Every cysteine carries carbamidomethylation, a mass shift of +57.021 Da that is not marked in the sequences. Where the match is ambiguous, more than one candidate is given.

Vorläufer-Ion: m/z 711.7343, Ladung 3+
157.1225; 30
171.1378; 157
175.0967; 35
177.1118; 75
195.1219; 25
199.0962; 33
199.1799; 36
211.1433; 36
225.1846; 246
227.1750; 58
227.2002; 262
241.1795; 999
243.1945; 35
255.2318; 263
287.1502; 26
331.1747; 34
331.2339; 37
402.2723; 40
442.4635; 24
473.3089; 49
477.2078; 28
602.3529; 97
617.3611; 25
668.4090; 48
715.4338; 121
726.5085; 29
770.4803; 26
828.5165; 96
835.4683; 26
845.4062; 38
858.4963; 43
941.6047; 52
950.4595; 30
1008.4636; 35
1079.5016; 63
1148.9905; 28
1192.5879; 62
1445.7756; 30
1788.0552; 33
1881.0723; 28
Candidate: LLEECSLYALLILEAALAK
Confidence: 99%
Molecular formula: C98H165N21O29S; Calculated monoisotopic mass: 2132.1803 Da; Matched intensity: 23%; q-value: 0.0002; Protein: Nuclear pore complex protein Nup205 (Nup205, Q8IQV9); Residues the ladder does not order: E3-L7, L17-K19
Marked peaks:
- y3, 331.2339
- y4, 402.2723
- y5, 473.3089
- y6, 602.3529
- y7, 715.4338
- y8, 828.5165
- y9, 941.6047
- b2, 227.1750
- b7, 845.4062
- b8, 1008.4636
- b9, 1079.5016
- b10, 1192.5879
- a2, 199.1799

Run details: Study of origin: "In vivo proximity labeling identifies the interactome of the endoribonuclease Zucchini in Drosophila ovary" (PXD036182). This sample is of Drosophila melanogaster origin. Sample conditions: material: ovary; extract: streptavidin-enriched biotinylated peptides. Digestion enzyme: trypsin. Measured on Orbitrap Eclipse (HCD).